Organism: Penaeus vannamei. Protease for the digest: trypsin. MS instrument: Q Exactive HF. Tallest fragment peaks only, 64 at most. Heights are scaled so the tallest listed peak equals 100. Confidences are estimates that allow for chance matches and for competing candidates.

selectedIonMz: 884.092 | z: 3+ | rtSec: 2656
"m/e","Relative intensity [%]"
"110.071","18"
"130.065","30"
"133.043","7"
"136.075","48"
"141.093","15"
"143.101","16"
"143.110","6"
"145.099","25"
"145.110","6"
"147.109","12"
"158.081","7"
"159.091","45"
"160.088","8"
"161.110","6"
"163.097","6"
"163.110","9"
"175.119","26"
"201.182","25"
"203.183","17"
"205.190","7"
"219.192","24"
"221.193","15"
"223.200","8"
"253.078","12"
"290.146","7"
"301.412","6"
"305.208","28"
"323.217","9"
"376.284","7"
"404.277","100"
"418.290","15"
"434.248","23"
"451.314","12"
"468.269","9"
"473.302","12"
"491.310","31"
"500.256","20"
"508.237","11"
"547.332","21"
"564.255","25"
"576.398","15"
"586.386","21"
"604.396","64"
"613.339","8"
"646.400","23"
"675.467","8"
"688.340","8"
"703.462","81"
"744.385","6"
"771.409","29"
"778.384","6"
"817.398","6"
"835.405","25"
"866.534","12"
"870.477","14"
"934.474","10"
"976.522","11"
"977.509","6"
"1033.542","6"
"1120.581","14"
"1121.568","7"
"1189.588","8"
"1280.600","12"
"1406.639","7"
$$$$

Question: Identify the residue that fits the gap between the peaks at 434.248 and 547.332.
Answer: A difference of 113.084 is observed; it matches leucine or isoleucine (L/I), residue mass 113.084.

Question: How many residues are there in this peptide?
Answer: It has 21 residues.

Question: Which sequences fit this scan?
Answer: [iTRAQ8plex]-EIVTNDSGC[Carbamidomethyl]WSYVGTIGGM[Oxidation]QR [almost certain, 99%]

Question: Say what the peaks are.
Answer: 136.075 = Imm-Y, 159.091 = Imm-W, 771.409 = y8-64, 175.119 = y1, 564.255 = y5, 835.405 = y8, 434.248 = b1, 646.400 = b3, 547.332 = b2, 500.256 = y5-64, 1120.581 = b8, 870.477 = y9-64, 1280.600 = b9, 976.522 = b6, 934.474 = y9, 613.339 = y6-64, 133.043 = Imm-C(cam), 1033.542 = y10-64, 817.398 = y8-18, 778.384 = y7

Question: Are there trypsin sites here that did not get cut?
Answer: It has none.